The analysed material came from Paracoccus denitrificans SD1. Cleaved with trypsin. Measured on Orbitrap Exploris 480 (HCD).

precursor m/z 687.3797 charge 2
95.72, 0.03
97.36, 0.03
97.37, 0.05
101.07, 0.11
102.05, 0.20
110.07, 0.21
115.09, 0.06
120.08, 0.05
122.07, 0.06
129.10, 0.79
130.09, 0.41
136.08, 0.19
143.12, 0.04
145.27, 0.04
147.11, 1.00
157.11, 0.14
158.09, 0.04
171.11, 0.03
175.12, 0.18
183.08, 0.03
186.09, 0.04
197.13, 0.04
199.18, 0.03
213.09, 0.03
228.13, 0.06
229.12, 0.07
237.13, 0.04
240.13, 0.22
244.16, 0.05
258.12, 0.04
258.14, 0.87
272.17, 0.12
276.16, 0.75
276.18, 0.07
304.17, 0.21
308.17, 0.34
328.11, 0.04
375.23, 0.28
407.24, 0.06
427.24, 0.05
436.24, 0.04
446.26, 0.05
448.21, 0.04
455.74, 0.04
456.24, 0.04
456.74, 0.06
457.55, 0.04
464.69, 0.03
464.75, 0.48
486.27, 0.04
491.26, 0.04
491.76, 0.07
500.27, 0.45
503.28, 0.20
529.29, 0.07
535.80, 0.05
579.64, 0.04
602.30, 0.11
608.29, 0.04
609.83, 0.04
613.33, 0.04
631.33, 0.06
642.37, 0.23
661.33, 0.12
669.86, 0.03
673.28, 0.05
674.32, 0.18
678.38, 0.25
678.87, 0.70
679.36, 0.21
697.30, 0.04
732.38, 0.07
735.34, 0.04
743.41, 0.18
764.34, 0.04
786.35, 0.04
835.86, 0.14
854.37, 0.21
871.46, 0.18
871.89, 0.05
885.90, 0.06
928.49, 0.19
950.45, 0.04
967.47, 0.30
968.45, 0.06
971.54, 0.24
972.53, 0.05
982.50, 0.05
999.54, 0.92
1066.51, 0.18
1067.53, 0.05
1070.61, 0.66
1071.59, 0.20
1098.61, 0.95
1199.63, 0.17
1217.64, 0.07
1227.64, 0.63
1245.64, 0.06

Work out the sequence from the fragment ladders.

A neutral mass of 1372.745 Da follows from the precursor at m/z 687.3797 with charge 2+.

y ions, from the C-terminus, starting at water plus a proton (19.018):
y1 147.11: +128.09 = K
y2 276.16: +129.05 = E
y3 375.23: +99.07 = V
y4 446.26: +71.03 = A
y5 503.28: +57.02 = G
y6 631.33: +128.05 = Q
y7 732.38: +101.05 = T
y 1217.64: +485.26 = a stretch that the mass alone does not identify
Difference between MH+ and the last y ion: 156.11 = R

b series, read from the N-terminus, starting from a proton (1.007):
b2 304.17: +303.16 = a gap that fits F + R (order open)
b4 529.29: +225.12 = a gap that fits P + Q (order open)
b5 642.37: +113.08 = L/I
b6 743.41: +101.04 = T
b7 871.46: +128.05 = Q
b8 928.49: +57.03 = G
b9 999.54: +71.05 = A
b10 1098.61: +99.07 = V
b11 1227.64: +129.03 = E
Whole peptide (MH+, less water) minus the last b ion: 128.10 = K

The complement of y 1217.64 lies 147.05 from b 304.17: F

What the steps support is RF(225.12 Da)LTQGAVEK; they leave the rest open. Read L as L or I.

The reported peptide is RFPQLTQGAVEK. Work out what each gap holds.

- PQ: calculated 225.111, observed 225.12
Whole peptide: calculated 1372.746 Da, measured 1372.745.

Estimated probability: 99%
Assignments: 101.07 immonium Q, 102.05 immonium E, 120.08 immonium F, 129.10 y1-H2O, 130.09 y1-NH3, 143.12 internal-AV-CO, 147.11 y1, 158.09 internal-QG-CO, 171.11 internal-AV, 186.09 internal-QG, 228.13 internal-GAV, 229.12 internal-VE, 258.14 y2-H2O, 276.16 y2, 276.18 a2, 304.17 b2, 375.23 y3, 427.24 b7-H2O²⁺, 436.24 b7²⁺, 446.26 y4, 455.74 b8-H2O²⁺, 456.24 b8-NH3²⁺, 464.75 b8²⁺, 491.26 b9-H2O²⁺, 491.76 b9-NH3²⁺, 500.27 b9²⁺, 503.28 y5, 529.29 b4, 535.80 y10²⁺, 613.33 y6-H2O, 631.33 y6, 642.37 b5, 678.38 p-H2O²⁺, 678.87 p-NH3²⁺, 732.38 y7, 743.41 b6, 871.46 b7, 928.49 b8, 971.54 a9, 982.50 b9-NH3, 999.54 b9, 1070.61 a10, 1098.61 b10, 1199.63 y11-H2O, 1217.64 y11, 1227.64 b11